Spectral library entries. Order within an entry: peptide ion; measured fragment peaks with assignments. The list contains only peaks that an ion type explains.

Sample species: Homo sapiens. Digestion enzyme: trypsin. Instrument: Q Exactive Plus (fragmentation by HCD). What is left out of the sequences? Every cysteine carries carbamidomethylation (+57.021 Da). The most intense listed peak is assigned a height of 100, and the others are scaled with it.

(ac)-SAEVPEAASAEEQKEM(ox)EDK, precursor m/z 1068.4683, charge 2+
102.055;5% "a1",129.102;3% "y1-18",147.113;3% "y1",183.076;22% "b2-18",199.107;2% "int. PE-28",201.087;53% "b2",227.102;7% "int. PE",262.141;3% "y2",298.139;13% "int. PEA",302.134;7% "a3",
312.118;4% "b3-18",330.129;100% "b3",369.176;9% "int. PEAA",401.203;3% "a4",429.198;17% "b4",456.209;3% "int. PEAAS",538.218;2% "y4",603.263;3% "y5-64",667.260;3% "y5",795.353;5% "y6",
822.371;15% "y15-64^2",854.373;26% "y15^2",903.908;4% "y16^2",904.405;5% "y16^2 13C",906.378;2% "y7-17",988.458;2% "y8-64",1052.458;5% "y8",1117.494;3% "y9-64",1181.491;4% "y9",1188.534;3% "y10-64",
1252.533;4% "y10",1275.577;6% "y11-64",1339.563;8% "y11",1410.620;6% "y12",1481.635;4% "y13",1643.736;17% "y15-64",1707.740;27% "y15"
Assignment confidence: 99%